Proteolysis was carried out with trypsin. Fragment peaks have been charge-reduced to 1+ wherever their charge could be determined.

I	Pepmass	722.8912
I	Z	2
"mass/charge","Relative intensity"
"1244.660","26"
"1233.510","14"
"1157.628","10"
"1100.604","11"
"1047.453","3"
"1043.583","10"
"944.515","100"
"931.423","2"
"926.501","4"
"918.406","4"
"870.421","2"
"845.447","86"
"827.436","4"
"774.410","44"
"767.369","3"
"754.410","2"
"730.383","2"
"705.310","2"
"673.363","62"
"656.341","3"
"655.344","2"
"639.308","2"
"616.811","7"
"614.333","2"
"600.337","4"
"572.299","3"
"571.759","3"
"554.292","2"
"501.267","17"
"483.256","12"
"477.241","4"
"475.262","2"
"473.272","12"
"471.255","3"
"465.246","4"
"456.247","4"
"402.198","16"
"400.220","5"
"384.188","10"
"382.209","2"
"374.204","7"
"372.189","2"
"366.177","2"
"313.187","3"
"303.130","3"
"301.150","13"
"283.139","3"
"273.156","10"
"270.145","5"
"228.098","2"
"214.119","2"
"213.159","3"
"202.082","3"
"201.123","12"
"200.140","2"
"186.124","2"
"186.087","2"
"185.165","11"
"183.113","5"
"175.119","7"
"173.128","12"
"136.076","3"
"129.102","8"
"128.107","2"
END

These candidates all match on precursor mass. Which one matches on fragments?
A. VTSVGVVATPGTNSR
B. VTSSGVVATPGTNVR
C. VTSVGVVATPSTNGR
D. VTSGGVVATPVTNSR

Choice D, VTSGGVVATPVTNSR. b and y ions matched: 8 for A, 5 for B, 7 for C and 14 for D.

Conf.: 99%
Identified fragments:
944.515 y9
845.447 y8
673.363 y6
774.410 y7
1244.660 y13
501.267 b6
402.198 b5
301.150 int(SGGV)
201.123 b2
173.128 a2
473.272 a6
483.256 b6-H2O
1100.604 y11
1043.583 y10
384.188 b5-H2O
1157.628 y12
374.204 a5
175.119 y1
270.145 b3-H2O
183.113 b2-H2O
827.436 y8-H2O
600.337 b7
926.501 y9-H2O
477.241 y4
303.130 int(TNS)
313.187 int(GGVV)
202.082 int(NS)
656.341 y6-NH3
214.119 int(GGV)
754.410 b9-H2O